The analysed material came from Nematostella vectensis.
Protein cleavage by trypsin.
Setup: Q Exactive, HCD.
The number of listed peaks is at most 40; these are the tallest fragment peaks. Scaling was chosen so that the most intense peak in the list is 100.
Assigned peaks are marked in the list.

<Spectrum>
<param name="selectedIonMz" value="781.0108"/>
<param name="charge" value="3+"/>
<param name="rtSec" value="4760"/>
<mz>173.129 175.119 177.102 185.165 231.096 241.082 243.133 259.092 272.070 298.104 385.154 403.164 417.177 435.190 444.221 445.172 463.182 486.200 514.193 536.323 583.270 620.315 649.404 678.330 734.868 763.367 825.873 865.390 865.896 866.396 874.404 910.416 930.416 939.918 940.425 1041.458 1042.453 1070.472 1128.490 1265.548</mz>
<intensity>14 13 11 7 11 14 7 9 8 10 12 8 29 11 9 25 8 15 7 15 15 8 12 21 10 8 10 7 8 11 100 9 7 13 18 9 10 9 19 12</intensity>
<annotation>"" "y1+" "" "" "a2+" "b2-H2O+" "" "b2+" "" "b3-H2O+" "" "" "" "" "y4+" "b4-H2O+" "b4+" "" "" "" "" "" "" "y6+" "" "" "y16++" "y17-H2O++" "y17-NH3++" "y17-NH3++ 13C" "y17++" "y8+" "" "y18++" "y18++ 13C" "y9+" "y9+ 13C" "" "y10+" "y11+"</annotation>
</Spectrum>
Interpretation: EEGFMPGGASLHSMMTPHGPDR
Posterior probability: 0.99
Molecular formula: C98H149N29O32S3 | Monoisotopic mass: 2340.0086 Da | Matched intensity: 62% | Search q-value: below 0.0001 | Protein match: Homogentisate 1,2-dioxygenase (NEMVEDRAFT_v1g239778, A7RPG9) | Residues: 350-371 | Protein's organism: Nematostella vectensis